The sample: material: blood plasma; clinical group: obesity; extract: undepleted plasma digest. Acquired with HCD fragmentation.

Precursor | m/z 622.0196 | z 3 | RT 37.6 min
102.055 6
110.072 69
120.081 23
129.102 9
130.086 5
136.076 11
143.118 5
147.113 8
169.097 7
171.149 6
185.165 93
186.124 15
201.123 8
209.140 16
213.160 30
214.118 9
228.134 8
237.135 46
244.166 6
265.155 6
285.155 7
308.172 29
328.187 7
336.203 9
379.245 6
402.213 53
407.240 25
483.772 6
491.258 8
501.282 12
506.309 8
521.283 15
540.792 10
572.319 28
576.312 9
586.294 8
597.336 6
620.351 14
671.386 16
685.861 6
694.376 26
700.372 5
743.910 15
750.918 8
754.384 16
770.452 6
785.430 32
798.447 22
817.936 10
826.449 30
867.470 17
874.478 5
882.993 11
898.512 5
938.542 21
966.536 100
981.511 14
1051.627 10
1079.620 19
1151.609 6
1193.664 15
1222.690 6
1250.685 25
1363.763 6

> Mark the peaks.
110.072 -> imm. H | 120.081 -> imm. F | 169.097 -> PA internal | 185.165 -> a2 | 186.124 -> NV-CO internal | 209.140 -> VH-CO internal | 213.160 -> b2 | 214.118 -> NV internal | 228.134 -> IN internal | 237.135 -> VH internal | 265.155 -> y2 | 285.155 -> NVA internal | 308.172 -> AVH internal | 328.187 -> b3 | 336.203 -> VHV internal | 402.213 -> y3 | 407.240 -> VAVH internal | 483.772 -> b10^2 | 501.282 -> y4 | 572.319 -> y5 | 597.336 -> b12^2 | 671.386 -> y6 | 770.452 -> a8 | 785.430 -> y7 | 798.447 -> b8 | 817.936 -> y16-NH3^2 | 826.449 -> y16^2 | 874.478 -> y17-NH3^2 | 882.993 -> y17^2 | 898.512 -> y8 | 938.542 -> a10 | 966.536 -> b10 | 1051.627 -> a11 | 1079.620 -> b11 | 1193.664 -> b12 | 1363.763 -> b14

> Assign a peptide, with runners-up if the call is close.
VLDAVRGSPAINVAVHVF - 99%

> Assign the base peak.
The ion b10 accounts for m/z 966.536: the first 10 residues (VLDAVRGSPA), charge 1+.

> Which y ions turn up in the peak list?
y2, y3, y4, y5, y6, y7, y8, y16 and y17.

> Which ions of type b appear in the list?
b2, b3, b8, b10, b11, b12 and b14.